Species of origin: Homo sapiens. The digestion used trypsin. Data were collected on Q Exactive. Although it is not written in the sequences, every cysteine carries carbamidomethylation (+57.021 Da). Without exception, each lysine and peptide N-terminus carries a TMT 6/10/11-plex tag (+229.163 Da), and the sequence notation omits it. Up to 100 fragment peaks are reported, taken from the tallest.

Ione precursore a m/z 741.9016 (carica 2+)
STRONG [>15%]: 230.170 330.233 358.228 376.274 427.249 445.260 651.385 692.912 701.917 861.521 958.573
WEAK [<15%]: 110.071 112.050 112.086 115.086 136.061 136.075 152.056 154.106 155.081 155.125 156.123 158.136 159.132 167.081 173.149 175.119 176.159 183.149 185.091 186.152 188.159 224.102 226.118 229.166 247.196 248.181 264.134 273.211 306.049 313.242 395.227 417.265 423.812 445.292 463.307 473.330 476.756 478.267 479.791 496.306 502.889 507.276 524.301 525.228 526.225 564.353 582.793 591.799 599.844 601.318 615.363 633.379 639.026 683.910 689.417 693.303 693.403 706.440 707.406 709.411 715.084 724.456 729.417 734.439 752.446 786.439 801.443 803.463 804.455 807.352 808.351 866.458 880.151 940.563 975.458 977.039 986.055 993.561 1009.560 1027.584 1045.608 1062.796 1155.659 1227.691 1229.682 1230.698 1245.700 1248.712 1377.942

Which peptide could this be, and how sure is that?
QS[Phospho]PPISTSK
Confidence: almost certain
Other contenders: n/a

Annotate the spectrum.
y1+ (376.27), y2+ (463.31), y3+ (564.35), y4+ (651.39), y6+ (861.52), y7+ (958.57), y7++ (479.79), b1+ (358.23), b2+ (525.23), y2-H2O+ (445.29), y4-H2O+ (633.38), y7-H2O+ (940.56), b2-H3PO4+ (427.25), b3-H3PO4+ (524.30), b5-H3PO4+ (734.44), a1+ (330.23), prec-H3PO4++ (692.91), internal-PPIS (395.23), intact tag (230.17)

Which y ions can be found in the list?
y1, y2, y3, y4, y6 and y7.

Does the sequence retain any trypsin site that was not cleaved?
No.